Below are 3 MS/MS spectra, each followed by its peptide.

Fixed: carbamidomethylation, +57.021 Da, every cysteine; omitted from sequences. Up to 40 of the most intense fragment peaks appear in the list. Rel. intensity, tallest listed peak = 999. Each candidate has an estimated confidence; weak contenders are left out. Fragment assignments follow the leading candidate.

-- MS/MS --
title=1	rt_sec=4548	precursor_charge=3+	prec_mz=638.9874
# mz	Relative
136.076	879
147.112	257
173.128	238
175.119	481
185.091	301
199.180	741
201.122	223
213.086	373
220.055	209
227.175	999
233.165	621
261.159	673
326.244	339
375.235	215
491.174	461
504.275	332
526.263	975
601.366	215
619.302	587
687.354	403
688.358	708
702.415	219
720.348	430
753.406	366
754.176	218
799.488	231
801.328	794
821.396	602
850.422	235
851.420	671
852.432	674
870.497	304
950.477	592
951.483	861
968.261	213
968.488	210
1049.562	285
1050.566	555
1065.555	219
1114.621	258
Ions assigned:
| m/z | ion |
|---|---|
| 147.112 | y1 |
| 968.488 | y8 |
| 1065.555 | y9 |
| 261.159 | b2 |
| 850.422 | y7-NH3 |
| 950.477 | y8-H2O |
| 951.483 | y8-NH3 |
| 233.165 | a2 |
| 491.174 | internal PDYD |
| 136.076 | immonium Y |
Match: IFVPDYDPTIEDSYLK
Chance of being right: 90%
Competing matches: none close
Modifications: none | Chemical formula: C90H131N17O29 | Protein match: Ras-related protein M-Ras (MRAS, O14807) | Order not shown by the fragments: I1-F2, V3-D7, T9-L15
Further peaks fit a co-eluting peptide: KLFIGGLSFETTDESLR/3 at m/z 638.34, with y1 175.119, y3 375.235, y4 504.275, y5 619.302, y6 720.348, y7 821.396

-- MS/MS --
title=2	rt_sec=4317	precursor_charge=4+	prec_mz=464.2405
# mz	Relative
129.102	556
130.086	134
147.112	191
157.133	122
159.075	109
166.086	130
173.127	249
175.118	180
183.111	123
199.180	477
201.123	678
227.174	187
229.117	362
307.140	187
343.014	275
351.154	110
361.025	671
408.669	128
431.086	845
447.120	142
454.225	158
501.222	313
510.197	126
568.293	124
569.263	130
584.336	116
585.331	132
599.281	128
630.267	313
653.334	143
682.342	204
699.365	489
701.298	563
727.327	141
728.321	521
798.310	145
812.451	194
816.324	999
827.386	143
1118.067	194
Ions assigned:
| m/z | ion |
|---|---|
| 147.112 | y1 |
| 307.140 | y2 |
| 501.222 | y4 |
| 630.267 | y5 |
| 701.298 | y6 |
| 351.154 | y6++ |
| 816.324 | y7 |
| 408.669 | y7++ |
| 229.117 | b2 |
| 585.331 | b5 |
| 699.365 | b6 |
| 812.451 | b7 |
| 129.102 | y1-H2O |
| 130.086 | y1-NH3 |
| 798.310 | y7-H2O |
| 568.293 | b5-NH3 |
| 682.342 | b6-NH3 |
| 201.123 | a2 |
| 199.180 | internal IL-CO |
| 227.174 | internal IL |
Match: DLKLDNILLDAEGHCK
Chance of being right: 99%
Competing matches: none close
Modifications: only the fixed ones | Chemical formula: C79H132N22O27S | Protein match: Protein kinase C epsilon type (PRKCE, Q02156) | Order not shown by the fragments: D1-L2, K3-D5, G13-H14

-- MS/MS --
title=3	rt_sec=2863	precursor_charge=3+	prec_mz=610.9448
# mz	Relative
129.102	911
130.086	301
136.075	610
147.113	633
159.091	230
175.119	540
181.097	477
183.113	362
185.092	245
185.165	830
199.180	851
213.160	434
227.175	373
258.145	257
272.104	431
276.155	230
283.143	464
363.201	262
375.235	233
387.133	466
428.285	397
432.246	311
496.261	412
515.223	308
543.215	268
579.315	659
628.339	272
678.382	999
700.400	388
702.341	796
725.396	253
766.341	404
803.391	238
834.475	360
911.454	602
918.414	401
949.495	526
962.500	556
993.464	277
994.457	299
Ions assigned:
| m/z | ion |
|---|---|
| 175.119 | y1 |
| 375.235 | y3 |
| 702.341 | y6 |
| 803.391 | y7 |
| 918.414 | y8 |
Match: GRGTFCSFDTPDDSIR
Chance of being right: 90%
Competing matches: none close
Modifications: only the fixed ones | Chemical formula: C76H115N23O28S | Protein match: 4-aminobutyrate aminotransferase, mitochondrial (ABAT, P80404) | Order not shown by the fragments: G1-F8, P11-D13, S14-I15

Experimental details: Source organism: Homo sapiens. Recorded for this sample: material: frontal cortex; clinical group: normal. Proteolysis was carried out with trypsin. Spectra were recorded on Q Exactive HF using HCD fragmentation.